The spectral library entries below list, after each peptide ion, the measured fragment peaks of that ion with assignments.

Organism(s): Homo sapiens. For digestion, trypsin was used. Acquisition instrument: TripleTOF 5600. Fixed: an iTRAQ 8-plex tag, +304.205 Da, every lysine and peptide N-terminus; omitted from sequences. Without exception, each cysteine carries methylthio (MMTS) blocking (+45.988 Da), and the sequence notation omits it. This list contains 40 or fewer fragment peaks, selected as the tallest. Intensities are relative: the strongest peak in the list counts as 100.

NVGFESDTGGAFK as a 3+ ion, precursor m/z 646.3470
136.08	9	?
141.09	6	?
143.10	10	?
145.11	18	?
147.11	10	?
149.12	10	?
175.12	14	?
201.18	42	?
203.18	14	?
205.19	8	?
217.09	7	?
219.20	31	?
221.20	9	?
305.21	20	whole tag
376.25	8	?
418.29	22	?
419.26	34	b1
434.25	9	y6-NH3++
447.24	23	?
451.32	57	y1
452.28	10	?
452.33	12	?
518.33	12	b2
533.32	9	?
547.32	27	?
562.31	17	?
575.35	24	b3
598.38	24	y2
669.41	7	y3
722.41	12	b4
726.45	8	y4
746.37	9	?
783.45	9	y5
846.48	9	?
875.42	12	?
988.50	15	?
989.53	7	?
1053.51	12	b7
1074.54	8	?
1292.72	100	?
Conf.: 99%